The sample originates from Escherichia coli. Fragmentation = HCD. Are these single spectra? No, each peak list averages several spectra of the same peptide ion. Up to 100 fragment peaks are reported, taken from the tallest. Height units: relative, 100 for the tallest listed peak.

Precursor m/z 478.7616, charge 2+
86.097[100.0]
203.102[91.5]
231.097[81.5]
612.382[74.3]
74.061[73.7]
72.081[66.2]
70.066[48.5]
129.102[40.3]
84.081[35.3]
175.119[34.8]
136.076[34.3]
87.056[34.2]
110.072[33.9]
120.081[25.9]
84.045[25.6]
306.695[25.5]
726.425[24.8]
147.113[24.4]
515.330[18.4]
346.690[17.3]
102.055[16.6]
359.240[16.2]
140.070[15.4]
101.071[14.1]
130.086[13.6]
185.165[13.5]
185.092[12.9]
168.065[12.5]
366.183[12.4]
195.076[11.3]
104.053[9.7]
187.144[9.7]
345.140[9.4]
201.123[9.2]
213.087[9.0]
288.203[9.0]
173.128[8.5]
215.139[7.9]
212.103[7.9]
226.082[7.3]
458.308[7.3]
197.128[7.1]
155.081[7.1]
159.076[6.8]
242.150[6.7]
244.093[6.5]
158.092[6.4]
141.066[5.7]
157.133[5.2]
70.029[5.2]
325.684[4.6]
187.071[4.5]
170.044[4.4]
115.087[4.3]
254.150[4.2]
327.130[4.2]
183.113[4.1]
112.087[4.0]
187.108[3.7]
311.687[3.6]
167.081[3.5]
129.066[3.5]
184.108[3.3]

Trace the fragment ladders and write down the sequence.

The precursor ion at m/z 478.7616 carries charge 2+, so its neutral mass is 955.509 Da.

For the y series, read from the C-terminus and start from water plus a proton (19.018):
y1 175.119: +156.101 = R
y2 288.203: +113.084 = L/I
y3 359.240: +71.037 = A
y4 458.308: +99.068 = V
y5 515.330: +57.022 = G
y6 612.382: +97.052 = P
y7 726.425: +114.043 = N
Going from the last y ion to the whole peptide (MH+): 230.09 = a gap (could be E + T, or M + V, in either order)

b ions read from the N-terminal end; the starting point is a proton (1.007):
b2 231.097: +230.090 = a gap (could be E + T, or M + V, in either order)
b3 345.140: +114.043 = N

Together the steps give [gap 230.090]NPGVALR, with each open stretch written as its mass. Read L as L or I.

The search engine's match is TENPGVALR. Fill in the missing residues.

230.090 Da is TE, whose residues add up to 230.090.
The peptide's calculated mass is 955.509 Da.

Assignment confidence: 0.99
Fragment annotation: 175.119 is y1+; 288.203 is y2+; 359.240 is y3+; 458.308 is y4+; 515.330 is y5+; 612.382 is y6+; 306.695 is y6++; 726.425 is y7+; 231.097 is b2+; 345.140 is b3+; 158.092 is y1-NH3+; 213.087 is b2-H2O+; 327.130 is b3-H2O+; 74.061 is a1+; 203.102 is a2+; 155.081 is int(PG); 184.108 is int(NP-CO); 212.103 is int(NP); 226.082 is int(EN-H2O); 244.093 is int(EN); 254.150 is int(PGV); 70.066 is imm P; 72.081 is imm V; 84.045 is imm E-H2O; 86.097 is imm L/I; 87.056 is imm N; 102.055 is imm E; 112.087 is imm R-NH3